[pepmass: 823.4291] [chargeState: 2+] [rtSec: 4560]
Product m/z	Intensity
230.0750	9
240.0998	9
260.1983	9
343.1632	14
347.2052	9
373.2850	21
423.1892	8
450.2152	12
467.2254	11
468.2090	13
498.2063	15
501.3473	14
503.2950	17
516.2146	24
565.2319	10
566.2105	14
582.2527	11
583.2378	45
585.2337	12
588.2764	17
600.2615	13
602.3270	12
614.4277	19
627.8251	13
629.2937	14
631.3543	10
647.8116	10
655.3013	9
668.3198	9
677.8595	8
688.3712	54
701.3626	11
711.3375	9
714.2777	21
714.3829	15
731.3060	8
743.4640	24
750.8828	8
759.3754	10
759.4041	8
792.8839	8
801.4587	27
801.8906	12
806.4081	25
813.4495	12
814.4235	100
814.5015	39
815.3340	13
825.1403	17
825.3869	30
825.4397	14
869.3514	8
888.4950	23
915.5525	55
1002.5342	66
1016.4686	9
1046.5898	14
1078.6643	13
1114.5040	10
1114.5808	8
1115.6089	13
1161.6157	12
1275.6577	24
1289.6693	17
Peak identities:
y2 260.1983
y3 373.2850
y4 501.3473
y5 614.4277
y6 743.4640
y7 814.5015
y8 915.5525
y9 1046.5898
y10 1161.6157
y11 1275.6577
y13 2+ 759.4041
b5 600.2615
b6 731.3060
y13-NH3 2+ 750.8828
b2-H2O 240.0998
b4-H2O 467.2254
b4-NH3 468.2090
b5-H2O 582.2527
b5-NH3 583.2378
b6-NH3 714.2777
b7-NH3 815.3340
precursor-H2O 2+ 814.4235
int. IND 343.1632
Candidate: QEINDMTAELQLLK
Estimated confidence: favoured
Lower-ranked matches: QELNDMTAEIQLLK [outside chance]
The sequence fits with Ile and with Leu.
Neutral mass: 1644.844 Da

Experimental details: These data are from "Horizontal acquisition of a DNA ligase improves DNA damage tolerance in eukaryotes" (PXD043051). The sample was sourced from Adineta vaga. Experimental condition: material: whole animal soluble protein extract. The proteins underwent trypsin digestion. The instrument in this experiment was timsTOF Pro.